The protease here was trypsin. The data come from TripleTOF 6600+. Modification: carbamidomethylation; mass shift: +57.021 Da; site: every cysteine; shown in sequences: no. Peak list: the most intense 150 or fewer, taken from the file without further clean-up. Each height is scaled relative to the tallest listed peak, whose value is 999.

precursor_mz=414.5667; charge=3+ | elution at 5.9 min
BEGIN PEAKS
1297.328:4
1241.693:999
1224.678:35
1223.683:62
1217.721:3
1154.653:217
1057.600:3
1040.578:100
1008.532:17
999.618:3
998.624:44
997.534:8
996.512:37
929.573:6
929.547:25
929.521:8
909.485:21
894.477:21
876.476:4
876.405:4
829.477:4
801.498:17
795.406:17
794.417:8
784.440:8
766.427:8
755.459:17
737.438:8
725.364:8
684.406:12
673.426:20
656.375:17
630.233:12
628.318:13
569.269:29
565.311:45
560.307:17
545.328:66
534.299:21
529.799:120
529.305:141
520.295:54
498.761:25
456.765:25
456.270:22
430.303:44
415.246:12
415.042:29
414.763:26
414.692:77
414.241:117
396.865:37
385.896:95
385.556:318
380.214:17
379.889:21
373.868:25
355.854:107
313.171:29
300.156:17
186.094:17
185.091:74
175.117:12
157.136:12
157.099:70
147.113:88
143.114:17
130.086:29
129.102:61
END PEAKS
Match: SPQQQKDALVK (confident)
Formula: C53H92N16O18; Bond coverage: 8 of 10; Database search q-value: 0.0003; Residues whose order the peaks leave open: A8-L9
Assignments: 129.102: y(1)-H2O; 130.086: y(1)-NH3; 147.113: y(1); 157.099: a(2); 185.091: b(2); 186.094: b(2) isotope; 300.156: internal DAL; 385.556: y(10) 3+; 430.303: y(4); 456.270: y(8)-H2O 2+; 456.765: y(8)-NH3 2+; 498.761: b(9) 2+; 520.295: y(9)-H2O 2+; 529.305: y(9) 2+; 545.328: y(5); 569.269: b(5); 673.426: y(6); 725.364: internal PQQQKD; 929.547: y(8); 996.512: b(9); 1040.578: y(9)-NH3; 1057.600: y(9); 1154.653: y(10); 1241.693: precursor